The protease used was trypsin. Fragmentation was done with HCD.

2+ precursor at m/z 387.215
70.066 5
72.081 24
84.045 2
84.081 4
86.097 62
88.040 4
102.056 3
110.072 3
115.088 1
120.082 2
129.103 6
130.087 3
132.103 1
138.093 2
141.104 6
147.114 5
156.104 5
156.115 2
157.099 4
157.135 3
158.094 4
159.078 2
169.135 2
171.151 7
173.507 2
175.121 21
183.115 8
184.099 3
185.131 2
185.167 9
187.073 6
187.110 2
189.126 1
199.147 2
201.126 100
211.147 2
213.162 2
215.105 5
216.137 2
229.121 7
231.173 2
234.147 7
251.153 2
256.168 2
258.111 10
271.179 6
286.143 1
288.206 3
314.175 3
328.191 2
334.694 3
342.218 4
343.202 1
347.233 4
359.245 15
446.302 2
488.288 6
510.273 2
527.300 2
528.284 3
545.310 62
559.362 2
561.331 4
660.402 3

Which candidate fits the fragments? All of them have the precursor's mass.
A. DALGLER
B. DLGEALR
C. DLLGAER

The peptide is DLGEALR (B). Looking at matched b and y ions, we get 2 for A, 7 for B and 3 for C.

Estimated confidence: 0.98
Annotated peaks:
201.126,a2
86.097,imm(L/I)
545.310,y5
175.121,y1
359.245,y3
258.111,internal GEA
229.121,b2
488.288,y4
187.073,internal GE
271.179,y2-NH3
158.094,y1-NH3
342.218,y3-NH3
88.040,a1
102.056,imm(E)
288.206,y2
314.175,internal EAL
528.284,y5-NH3
157.135,internal AL-CO
185.131,internal AL
84.045,imm(E-H2O)
527.300,y5-H2O
159.078,internal GE-CO
286.143,b3